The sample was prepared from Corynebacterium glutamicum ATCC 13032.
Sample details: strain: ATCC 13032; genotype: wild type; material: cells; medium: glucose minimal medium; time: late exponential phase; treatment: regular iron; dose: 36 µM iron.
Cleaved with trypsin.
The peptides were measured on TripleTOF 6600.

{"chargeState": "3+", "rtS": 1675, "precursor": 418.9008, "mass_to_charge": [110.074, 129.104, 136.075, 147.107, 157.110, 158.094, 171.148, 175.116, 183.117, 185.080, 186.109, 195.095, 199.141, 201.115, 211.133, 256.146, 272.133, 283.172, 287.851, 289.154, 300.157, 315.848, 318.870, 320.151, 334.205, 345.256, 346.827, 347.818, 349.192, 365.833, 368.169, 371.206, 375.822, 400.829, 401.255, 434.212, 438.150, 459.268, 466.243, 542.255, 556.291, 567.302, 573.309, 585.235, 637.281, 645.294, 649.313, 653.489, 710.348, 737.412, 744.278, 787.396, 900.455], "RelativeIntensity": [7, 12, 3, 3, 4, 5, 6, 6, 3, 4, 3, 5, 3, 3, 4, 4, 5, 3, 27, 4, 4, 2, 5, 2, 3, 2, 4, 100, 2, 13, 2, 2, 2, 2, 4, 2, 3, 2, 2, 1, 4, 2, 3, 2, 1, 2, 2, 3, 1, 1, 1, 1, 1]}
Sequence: VVGVGGGGVNAVNR, probability 0.90
Monoisotopic mass: 1253.6840 Da | Precursor mass error: -2.8 ppm | Share of listed intensity explained: 15% | Bond coverage: 6 of 13 | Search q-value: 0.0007 | From protein: Cell division protein FtsZ (ftsZ, P94337) | Taxon: Corynebacterium glutamicum | Residues the ladder does not order: G3-V4, G5-V9, A11-V12
Matched peaks: 175.116 is y1, 289.154 is y2, 459.268 is y4, 573.309 is y5, 900.455 is y10, 199.141 is b2, 158.094 is y1-NH3, 272.133 is y2-NH3, 371.206 is y3-NH3, 186.109 is y3-NH3++, 556.291 is y5-NH3, 171.148 is a2